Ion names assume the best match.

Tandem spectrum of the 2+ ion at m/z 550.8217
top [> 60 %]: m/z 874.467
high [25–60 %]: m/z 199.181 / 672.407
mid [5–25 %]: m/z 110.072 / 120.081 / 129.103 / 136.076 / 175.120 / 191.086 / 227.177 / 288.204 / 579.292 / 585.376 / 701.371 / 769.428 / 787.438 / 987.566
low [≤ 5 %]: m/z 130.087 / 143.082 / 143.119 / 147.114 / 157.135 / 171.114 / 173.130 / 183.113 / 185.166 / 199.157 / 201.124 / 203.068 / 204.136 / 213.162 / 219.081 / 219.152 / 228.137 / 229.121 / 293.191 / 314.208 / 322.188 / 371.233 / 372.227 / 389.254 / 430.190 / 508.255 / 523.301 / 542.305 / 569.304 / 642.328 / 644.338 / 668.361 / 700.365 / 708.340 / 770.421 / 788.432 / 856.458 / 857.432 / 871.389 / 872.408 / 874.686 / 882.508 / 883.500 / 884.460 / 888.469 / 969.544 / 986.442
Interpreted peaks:
internal LS-CO 173.13
y1 175.12
internal LS-H2O 183.11
a2 199.18
internal LS 201.12
internal SD 203.07
b2 227.18
y2 288.20
y5 2+ 293.19
b3 314.21
y3-NH3 372.23
y3 389.25
prec-NH3 2+ 542.31
y5 585.38
y6 672.41
y7-H2O 769.43
y7 787.44
y8-H2O 856.46
y8 874.47
y9-H2O 969.54
Plausible peptides: {"ILSDSPVTLR": 0.99}
PTMs: none
Chemical formula: C48H85N13O16
Calculated mass: 1099.6237 Da
Precursor mass error: +4.7 ppm
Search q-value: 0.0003
Protein match: RNA polymerase sigma factor (C3Y92_10115, A0A4P6HK86)
Location: 295-304

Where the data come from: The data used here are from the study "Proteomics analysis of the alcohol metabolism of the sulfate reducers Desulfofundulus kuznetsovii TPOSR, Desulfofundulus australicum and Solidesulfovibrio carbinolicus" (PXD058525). Recorded for this sample: material: cells; genotype: wild type; treatment: electron donor: methanol; dose: 20 mM; medium: sulfate basal medium with cobalt and vitamin B12; time: mid-exponential phase. Proteins were subjected to digestion with trypsin. The instrument in this experiment was Orbitrap Exploris 480; ions were fragmented by HCD.